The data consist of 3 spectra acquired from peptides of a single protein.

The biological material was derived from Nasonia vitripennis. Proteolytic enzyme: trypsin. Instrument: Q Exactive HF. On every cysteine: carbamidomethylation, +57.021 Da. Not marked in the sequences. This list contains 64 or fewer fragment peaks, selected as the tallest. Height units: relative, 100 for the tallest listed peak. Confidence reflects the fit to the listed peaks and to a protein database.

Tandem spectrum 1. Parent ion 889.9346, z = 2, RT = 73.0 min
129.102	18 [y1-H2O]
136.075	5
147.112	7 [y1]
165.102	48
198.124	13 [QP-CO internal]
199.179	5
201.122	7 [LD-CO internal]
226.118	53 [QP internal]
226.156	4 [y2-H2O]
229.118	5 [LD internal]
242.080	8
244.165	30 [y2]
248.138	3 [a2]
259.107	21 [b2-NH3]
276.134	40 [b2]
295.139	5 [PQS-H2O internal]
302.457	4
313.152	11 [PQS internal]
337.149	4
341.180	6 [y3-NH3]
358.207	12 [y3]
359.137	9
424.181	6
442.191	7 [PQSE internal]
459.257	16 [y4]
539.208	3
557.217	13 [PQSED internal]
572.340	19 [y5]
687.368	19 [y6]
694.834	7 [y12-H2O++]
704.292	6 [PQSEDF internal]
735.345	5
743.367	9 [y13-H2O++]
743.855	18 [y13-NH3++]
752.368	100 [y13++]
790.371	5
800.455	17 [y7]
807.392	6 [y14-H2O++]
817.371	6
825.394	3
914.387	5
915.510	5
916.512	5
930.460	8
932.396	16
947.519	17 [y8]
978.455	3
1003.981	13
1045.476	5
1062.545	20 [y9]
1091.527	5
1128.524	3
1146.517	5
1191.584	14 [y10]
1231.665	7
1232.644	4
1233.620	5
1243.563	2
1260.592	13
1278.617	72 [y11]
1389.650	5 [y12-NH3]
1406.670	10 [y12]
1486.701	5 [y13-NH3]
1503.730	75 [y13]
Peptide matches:
1. FQPQSEDFLDITNPK [99%]

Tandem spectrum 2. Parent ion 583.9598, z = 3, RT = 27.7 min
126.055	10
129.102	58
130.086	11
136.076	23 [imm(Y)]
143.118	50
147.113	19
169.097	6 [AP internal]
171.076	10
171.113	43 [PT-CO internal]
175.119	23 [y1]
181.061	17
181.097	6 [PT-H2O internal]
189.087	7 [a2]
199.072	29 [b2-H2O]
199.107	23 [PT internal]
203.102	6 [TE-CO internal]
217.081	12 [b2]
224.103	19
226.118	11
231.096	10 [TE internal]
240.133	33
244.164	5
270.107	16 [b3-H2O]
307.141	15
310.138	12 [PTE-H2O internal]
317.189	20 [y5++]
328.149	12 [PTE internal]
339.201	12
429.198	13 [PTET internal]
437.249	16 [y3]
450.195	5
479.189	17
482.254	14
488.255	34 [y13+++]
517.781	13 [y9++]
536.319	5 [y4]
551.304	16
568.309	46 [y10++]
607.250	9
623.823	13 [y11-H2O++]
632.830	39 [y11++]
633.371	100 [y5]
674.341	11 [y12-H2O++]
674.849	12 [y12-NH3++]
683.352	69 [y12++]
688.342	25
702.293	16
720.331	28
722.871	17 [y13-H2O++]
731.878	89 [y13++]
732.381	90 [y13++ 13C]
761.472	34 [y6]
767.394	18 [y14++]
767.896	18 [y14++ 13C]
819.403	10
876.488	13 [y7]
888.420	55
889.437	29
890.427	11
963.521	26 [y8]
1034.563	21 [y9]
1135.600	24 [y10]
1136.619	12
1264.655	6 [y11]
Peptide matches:
1. ESAPTETASDKPVYVR [99%]

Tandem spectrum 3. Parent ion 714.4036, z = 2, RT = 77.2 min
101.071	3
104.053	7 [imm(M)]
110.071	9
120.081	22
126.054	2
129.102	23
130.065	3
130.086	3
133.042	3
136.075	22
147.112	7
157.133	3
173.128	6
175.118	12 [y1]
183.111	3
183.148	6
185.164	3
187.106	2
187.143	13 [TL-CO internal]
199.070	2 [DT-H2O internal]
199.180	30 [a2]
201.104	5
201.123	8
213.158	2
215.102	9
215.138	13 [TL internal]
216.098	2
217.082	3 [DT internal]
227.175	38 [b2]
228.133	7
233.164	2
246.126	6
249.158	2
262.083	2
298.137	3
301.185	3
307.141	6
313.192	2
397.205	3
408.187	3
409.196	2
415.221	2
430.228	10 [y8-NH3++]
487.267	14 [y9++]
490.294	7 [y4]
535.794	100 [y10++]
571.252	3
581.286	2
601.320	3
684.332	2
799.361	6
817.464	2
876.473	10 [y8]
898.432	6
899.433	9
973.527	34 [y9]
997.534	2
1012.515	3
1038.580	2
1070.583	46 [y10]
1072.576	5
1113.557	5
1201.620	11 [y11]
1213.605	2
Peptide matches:
1. IIMPPSALDTLTR [99%]
Another precursor seems to contribute: VDVTLVDLYTCK (2+, m/z 713.37): y1 147.11, b2 215.10, y2 307.14, y3 408.19, y4 571.25, y5 684.33, y6 799.36, y7 898.43

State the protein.
Ubiquitin fusion degradation protein 1 homolog (A0A7M7G7C0).

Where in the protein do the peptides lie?
IIMPPSALDTLTR (38-50), FQPQSEDFLDITNPK (117-131), ESAPTETASDKPVYVR (232-247).

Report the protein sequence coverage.
Sequence coverage is 15% (44 of 294 residues).